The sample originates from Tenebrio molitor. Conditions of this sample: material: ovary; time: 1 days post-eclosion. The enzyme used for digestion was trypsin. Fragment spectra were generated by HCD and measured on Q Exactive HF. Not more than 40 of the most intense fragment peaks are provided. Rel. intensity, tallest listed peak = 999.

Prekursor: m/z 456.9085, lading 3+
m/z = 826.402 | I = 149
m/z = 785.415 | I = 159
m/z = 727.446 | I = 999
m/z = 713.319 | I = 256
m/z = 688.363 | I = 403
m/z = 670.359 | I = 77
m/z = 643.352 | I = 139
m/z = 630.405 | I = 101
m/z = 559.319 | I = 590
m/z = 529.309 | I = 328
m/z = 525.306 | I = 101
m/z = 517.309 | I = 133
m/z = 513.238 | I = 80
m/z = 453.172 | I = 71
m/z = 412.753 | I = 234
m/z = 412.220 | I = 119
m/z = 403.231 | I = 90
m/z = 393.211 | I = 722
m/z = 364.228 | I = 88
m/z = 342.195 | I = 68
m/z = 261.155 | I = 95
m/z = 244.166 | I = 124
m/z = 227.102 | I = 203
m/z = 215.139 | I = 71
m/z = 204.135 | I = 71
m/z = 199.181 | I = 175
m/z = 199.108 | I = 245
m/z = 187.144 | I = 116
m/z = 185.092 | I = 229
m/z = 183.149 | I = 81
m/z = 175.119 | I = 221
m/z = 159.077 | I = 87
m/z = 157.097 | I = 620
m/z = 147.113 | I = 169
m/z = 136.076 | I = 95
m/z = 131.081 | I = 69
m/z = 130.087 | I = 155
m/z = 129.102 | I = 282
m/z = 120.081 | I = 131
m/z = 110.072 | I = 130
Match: QSTLIIAEHDNK (confidence 99%)
PTMs: none | Calculated mass: 1367.7045 Da | Intensity explained: 20% | From protein: Uncharacterized protein (GEV33_002357, A0A8J6LIT0) | Residues: 2138-2149 | Species: Tenebrio molitor | Neutral mass: 1367.704 Da | Stretches of unproven order: Q1-I5, A7-E8, H9-D10
Fragment matches:
129.10 → y1-18
713.32 → y6
147.11 → y1
130.09 → y1-17
826.40 → y7
110.07 → immonium H
412.22 → b4-18
525.31 → b5-18
261.16 → y2
513.24 → y4
453.17 → AEHD internal
131.08 → y2^2